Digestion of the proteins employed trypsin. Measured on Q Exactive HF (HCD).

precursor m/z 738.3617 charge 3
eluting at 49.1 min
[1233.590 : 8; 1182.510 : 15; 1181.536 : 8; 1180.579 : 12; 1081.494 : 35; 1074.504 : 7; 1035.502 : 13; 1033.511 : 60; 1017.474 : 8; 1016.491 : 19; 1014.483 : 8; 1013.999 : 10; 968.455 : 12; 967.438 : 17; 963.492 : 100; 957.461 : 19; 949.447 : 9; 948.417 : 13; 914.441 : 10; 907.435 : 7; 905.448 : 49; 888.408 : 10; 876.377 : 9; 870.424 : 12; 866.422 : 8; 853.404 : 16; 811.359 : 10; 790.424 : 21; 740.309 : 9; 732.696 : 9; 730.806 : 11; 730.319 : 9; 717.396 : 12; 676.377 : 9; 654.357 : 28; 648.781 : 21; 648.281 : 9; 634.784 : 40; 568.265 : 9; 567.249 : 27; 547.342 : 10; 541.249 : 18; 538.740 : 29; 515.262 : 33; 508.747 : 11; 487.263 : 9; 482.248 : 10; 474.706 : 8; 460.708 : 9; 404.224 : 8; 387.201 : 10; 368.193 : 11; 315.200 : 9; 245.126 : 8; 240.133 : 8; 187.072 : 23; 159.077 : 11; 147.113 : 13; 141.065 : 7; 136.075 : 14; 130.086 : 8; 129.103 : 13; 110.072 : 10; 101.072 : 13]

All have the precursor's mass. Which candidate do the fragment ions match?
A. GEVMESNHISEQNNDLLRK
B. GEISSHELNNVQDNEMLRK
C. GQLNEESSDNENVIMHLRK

The answer is B, GEISSHELNNVQDNEMLRK. For the b and y ions, the match counts are 3 for A, 16 for B and 2 for C.

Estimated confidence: firm, 99%
Peak labels:
- y8, 1033.511
- y7, 905.448
- b10, 1081.494
- b2, 187.072
- y6, 790.424
- y16(2+), 957.461
- y8-NH3, 1016.491
- b10(2+), 541.249
- b9, 967.438
- b8, 853.404
- y1, 147.113
- immonium Q, 101.072
- y1-H2O, 129.103
- b11, 1180.579
- y14(2+), 870.424
- a2, 159.077
- y8-NH3(2+), 508.747
- y6-NH3(2+), 387.201
- y4, 547.342
- immonium H, 110.072
- y17(2+), 1013.999
- y7-NH3, 888.408
- p-NH3(3+), 732.696
- b9-H2O, 949.447
- y5, 676.377
- b7, 740.309
- y1-NH3, 130.086